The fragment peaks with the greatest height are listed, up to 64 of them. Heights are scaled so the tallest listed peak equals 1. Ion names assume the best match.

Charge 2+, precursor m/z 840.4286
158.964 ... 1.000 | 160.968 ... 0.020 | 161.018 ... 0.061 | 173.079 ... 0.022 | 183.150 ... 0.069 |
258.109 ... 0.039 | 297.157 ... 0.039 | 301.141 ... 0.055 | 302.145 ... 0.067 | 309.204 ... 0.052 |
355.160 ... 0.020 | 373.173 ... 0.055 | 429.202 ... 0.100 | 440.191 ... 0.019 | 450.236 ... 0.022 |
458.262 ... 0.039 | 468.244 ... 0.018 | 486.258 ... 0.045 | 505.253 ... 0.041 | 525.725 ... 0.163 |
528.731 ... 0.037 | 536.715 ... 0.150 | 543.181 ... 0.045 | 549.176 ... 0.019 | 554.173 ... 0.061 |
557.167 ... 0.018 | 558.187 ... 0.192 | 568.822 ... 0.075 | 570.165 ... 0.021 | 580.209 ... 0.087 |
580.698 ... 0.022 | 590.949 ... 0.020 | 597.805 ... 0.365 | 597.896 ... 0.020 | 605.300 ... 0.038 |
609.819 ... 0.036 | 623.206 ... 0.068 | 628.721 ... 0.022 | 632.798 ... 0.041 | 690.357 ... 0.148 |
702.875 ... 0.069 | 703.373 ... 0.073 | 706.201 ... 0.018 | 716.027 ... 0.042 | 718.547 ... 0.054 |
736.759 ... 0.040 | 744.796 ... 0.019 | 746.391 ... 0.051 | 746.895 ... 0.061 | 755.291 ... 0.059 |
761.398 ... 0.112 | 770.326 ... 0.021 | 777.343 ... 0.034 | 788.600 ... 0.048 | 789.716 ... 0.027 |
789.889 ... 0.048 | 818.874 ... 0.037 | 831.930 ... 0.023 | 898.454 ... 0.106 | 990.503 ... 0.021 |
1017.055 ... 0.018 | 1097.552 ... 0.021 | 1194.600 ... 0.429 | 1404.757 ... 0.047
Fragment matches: 690.357 = y6; 761.398 = y7 +A; 898.454 = y8 +H; 1097.552 = y10 +AQ; 1194.600 = y11 +P; 597.805 = y11++; 702.875 = y13++ +PI; 746.391 = y14++ +S; 373.173 = b4; 486.258 = b5 +I; 990.503 = b10; 505.253 = y9-NH3++; 258.109 = b3-H2O; 355.160 = b4-H2O; 468.244 = b5-H2O; 458.262 = a5; 297.157 = int PAQ; 703.373 = y13++ 13C; 746.895 = y14++ 13C
First choice: TSSPIPAQHAPRPYAS
Conf.: high
Modifications: none; Monoisotopic mass: 1678.8427 Da; Precursor error: -0.0 ppm; Intensity explained: 36%; Cleavages seen: 8 of 15; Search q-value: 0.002; Protein: E3 ubiquitin-protein ligase RNF31 (RNF31, Q96EP0); Location: 435-450; Species: Homo sapiens; Neutral mass: 1678.843 Da; Cleavage: one end was not made by the enzyme; Order not fixed by the main ion series: T1-S2, A7-Q8, P11-S16

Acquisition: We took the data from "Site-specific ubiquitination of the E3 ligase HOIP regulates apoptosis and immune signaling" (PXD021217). The sample under study is from Homo sapiens. Digest: trypsin. Acquired on Q Exactive with HCD.